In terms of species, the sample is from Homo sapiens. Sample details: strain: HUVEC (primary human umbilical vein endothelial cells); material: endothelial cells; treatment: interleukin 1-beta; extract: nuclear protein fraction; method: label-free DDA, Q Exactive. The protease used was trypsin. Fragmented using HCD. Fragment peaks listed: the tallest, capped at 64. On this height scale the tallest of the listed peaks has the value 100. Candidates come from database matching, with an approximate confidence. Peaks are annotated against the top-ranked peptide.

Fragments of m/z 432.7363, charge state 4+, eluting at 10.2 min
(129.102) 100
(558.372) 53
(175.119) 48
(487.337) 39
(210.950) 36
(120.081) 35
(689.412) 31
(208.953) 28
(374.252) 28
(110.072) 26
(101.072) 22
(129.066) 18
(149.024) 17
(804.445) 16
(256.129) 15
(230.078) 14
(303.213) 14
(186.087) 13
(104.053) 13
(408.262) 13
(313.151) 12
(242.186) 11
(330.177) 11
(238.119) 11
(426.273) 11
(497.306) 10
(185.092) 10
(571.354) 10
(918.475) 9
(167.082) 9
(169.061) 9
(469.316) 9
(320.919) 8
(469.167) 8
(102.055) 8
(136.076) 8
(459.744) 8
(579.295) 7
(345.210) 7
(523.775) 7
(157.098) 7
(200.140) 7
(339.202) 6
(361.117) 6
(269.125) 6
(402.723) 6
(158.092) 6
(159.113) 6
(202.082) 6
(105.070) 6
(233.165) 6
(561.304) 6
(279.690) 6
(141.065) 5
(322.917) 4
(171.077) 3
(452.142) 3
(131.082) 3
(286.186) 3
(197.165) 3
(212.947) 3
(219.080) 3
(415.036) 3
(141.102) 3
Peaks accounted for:
- 101.072: Q immonium
- 104.053: M immonium
- 158.092: y1-NH3+
- 175.119: y1+
- 238.119: int(PSA-H2O)
- 242.186: b2+
- 256.129: int(PSA)
- 279.690: y5++
- 286.186: y2-NH3+
- 303.213: y2+
- 313.151: int(PSAG)
- 345.210: y6++
- 361.117: int(NDM)
- 374.252: y3+
- 402.723: y7++
- 408.262: b4-H2O+
- 426.273: b4+
- 459.744: y8++
- 469.316: a5+
- 487.337: y4+
- 497.306: b5+
- 523.775: y10++
- 558.372: y5+
- 579.295: y11-NH3++
- 689.412: y6+
- 804.445: y7+
- 918.475: y8+
Sequence: KLPSAGQGANDMALAKR
Reliability: confident
Runners-up: nothing close
Modified residues: none
Calculated monoisotopic mass: 1726.9148 Da
Backbone bonds with an ion: 12 of 16
Observed mass: 1726.916 Da